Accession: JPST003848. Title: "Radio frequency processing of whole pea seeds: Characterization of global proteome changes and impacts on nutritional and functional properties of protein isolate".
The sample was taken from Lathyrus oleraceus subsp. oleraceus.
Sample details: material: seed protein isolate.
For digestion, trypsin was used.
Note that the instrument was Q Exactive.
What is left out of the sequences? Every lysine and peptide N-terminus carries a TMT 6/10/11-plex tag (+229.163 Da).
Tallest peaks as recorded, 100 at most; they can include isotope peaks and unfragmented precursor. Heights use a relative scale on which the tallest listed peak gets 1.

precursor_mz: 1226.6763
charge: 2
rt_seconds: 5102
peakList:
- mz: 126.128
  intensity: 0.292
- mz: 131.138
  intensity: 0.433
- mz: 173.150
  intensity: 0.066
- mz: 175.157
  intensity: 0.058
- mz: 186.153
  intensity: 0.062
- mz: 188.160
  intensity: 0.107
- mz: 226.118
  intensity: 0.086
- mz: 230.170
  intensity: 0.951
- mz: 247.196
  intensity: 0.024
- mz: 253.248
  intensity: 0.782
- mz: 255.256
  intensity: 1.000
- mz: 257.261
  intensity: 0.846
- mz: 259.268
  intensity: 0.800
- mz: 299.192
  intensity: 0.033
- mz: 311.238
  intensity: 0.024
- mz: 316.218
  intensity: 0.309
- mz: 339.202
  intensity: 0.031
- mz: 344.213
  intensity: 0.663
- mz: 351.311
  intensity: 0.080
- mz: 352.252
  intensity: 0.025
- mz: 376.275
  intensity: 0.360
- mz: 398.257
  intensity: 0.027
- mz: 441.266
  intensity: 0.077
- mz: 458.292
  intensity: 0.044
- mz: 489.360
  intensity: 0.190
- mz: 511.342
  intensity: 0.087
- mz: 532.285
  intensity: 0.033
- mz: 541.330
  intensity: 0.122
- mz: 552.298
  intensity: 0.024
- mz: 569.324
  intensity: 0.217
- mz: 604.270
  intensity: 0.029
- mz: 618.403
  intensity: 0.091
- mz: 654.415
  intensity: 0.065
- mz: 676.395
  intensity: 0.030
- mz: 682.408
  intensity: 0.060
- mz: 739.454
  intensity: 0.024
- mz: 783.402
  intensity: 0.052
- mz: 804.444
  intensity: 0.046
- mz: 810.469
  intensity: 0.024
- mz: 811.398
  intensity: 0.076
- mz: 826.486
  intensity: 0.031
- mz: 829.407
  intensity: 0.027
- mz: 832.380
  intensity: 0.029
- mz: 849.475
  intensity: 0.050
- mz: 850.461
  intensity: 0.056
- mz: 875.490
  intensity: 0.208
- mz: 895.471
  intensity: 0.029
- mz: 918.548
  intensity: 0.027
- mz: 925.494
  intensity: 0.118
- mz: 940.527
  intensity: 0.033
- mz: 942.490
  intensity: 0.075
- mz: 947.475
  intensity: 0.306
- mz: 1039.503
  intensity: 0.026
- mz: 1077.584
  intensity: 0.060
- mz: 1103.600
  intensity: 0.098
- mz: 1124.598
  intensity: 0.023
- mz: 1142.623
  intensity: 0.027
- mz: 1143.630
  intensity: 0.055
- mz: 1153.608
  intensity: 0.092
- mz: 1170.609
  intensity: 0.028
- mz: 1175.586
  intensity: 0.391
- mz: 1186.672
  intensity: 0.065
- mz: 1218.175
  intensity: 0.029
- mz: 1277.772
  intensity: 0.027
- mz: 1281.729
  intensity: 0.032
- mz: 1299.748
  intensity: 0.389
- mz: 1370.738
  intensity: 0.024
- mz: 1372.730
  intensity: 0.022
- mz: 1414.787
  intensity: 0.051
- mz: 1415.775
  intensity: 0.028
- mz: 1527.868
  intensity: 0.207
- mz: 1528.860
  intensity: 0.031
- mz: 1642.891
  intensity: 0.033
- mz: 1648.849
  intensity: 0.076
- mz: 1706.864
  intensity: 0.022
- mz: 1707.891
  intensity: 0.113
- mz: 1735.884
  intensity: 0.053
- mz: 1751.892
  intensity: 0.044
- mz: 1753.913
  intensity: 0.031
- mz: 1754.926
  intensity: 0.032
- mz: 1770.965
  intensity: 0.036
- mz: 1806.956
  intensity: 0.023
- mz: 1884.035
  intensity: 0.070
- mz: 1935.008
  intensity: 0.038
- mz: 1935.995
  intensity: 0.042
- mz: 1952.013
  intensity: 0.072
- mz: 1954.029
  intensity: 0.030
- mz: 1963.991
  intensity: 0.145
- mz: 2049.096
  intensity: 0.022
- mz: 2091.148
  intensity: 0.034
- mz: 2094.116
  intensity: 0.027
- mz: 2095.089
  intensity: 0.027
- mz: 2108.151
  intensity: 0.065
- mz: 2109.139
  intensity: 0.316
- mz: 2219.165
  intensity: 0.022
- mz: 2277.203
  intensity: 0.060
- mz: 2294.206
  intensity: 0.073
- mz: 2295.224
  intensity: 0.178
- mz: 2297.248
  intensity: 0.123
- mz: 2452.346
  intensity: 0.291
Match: NPQLQDLDIFVNSVEIK, carrying a sodium ion in place of a proton (+21.982 Da) at an undetermined site 0.90
Fragment annotation:
126.128,reporter ion
131.138,reporter ion
230.170,whole tag
316.218,a1
339.202,internal PQL
344.213,b1
376.275,y1
441.266,b2
489.360,y2
541.330,a3
552.298,b3-NH3
569.324,b3
654.415,a4
682.408,b4
739.454,y4
810.469,b5
826.486,y5
925.494,b6
940.527,y6
1153.608,b8
1186.672,y8
1218.175,parent-NH3(2+)
1281.729,y9-H2O
1299.748,y9
1414.787,y10
1527.868,y11
1528.860,y11 M+1
1642.891,y12
1753.913,y13-NH3
1754.926,y13-NH3 M+1
1884.035,y14
1935.995,a15
1963.991,b15
2091.148,y16-H2O
2109.139,y16
2452.346,parent